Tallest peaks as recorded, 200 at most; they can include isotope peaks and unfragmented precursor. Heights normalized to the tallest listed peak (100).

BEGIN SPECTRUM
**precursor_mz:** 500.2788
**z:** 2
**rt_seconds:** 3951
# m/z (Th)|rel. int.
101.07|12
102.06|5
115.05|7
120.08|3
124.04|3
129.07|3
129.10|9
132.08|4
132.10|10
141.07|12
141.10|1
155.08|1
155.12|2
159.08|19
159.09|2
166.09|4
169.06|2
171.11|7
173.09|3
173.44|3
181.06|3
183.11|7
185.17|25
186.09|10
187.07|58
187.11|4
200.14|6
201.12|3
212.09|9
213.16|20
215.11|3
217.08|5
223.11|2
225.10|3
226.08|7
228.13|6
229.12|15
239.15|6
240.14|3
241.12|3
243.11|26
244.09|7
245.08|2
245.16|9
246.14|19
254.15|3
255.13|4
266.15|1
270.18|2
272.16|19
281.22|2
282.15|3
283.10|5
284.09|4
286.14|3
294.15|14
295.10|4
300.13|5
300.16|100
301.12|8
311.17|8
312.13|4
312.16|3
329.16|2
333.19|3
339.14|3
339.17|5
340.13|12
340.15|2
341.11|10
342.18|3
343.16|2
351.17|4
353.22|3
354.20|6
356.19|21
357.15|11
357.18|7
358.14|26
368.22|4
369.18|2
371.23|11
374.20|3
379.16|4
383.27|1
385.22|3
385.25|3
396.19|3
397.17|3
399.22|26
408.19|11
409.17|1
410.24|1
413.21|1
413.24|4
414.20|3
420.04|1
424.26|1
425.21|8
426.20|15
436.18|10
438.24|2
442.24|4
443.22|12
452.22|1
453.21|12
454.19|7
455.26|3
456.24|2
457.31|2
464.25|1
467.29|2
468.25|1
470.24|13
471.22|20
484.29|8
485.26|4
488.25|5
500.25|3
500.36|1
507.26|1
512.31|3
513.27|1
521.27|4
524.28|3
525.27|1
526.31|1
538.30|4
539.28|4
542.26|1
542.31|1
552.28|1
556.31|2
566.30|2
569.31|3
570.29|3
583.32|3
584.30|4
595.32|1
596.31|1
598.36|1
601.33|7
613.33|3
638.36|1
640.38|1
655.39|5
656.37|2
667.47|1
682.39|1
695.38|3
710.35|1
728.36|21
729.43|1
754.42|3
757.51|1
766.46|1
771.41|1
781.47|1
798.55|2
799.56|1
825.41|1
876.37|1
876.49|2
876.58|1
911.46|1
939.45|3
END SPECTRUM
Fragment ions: 101.07 = imm Q; 102.06 = imm E; 132.10 = y1; 159.08 = a2; 169.06 = b2-H2O; 187.07 = b2; 228.13 = y2-H2O; 229.12 = y2-NH3; 243.11 = int. GGQ; 246.14 = y2; 270.18 = int. VIG; 272.16 = a3; 282.15 = b3-H2O; 300.13 = int. GQN; 300.16 = b3; 356.19 = y3-H2O; 357.15 = int. GGQN; 357.18 = y3-NH3; 371.23 = a4; 374.20 = y3; 383.27 = int. IVIG; 399.22 = b4; 413.21 = y4-H2O; 414.20 = y4-NH3; 471.22 = y5-NH3; 488.25 = y5; 512.31 = b5; 584.30 = y6-NH3; 601.33 = y6
Possible identities:
1. GEIVIGGQNI, probability 99%
PTMs: none | Molecular formula: C43H74N12O15 | Calculated mass: 998.5397 Da | Precursor mass error: +3.4 ppm | Backbone bonds with an ion: 7 of 9 | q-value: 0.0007 | Protein: Long-chain-fatty-acid--CoA ligase 4 (ACSL4, O60488)
Probable co-eluting peptide: DEVRLDPNVQKW [z=3] - 245.08 = b2; 333.19 = y2; 500.25 = b4; 613.33 = b5; 728.36 = b6; 771.41 = y6; 825.41 = b7; 939.45 = b8

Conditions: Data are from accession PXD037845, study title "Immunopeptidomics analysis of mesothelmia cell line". Biological source: Homo sapiens. Protease treatment was omitted before the peptides were measured. The data come from Orbitrap Fusion.